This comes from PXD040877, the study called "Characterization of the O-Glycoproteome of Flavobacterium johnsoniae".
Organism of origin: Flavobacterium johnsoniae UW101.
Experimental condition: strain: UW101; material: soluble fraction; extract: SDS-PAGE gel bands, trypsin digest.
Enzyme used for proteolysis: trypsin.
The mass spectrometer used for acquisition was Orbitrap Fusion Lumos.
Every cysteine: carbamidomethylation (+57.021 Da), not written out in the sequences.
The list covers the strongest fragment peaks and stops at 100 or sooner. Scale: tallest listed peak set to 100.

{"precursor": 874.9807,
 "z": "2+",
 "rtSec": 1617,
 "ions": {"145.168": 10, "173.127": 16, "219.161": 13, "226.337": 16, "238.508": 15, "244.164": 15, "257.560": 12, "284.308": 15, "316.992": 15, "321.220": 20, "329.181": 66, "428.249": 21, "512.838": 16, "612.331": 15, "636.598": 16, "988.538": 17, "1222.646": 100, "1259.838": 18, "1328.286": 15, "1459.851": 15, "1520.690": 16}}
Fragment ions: y8 988.538, y10 +PH 1222.646, b3 +TVQ 329.181, b4 +V 428.249, a2 173.127
ID: TVQVVPHITNEIKDR (very likely, 90%)
Mods: none; Calculated monoisotopic mass: 1747.9581 Da; Precursor mass error: -6.4 ppm; Backbone bonds with an ion: 4 of 14; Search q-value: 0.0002; Organism: Flavobacterium johnsoniae; Stretches of unproven order: T1-Q3, P6-H7, I8-R15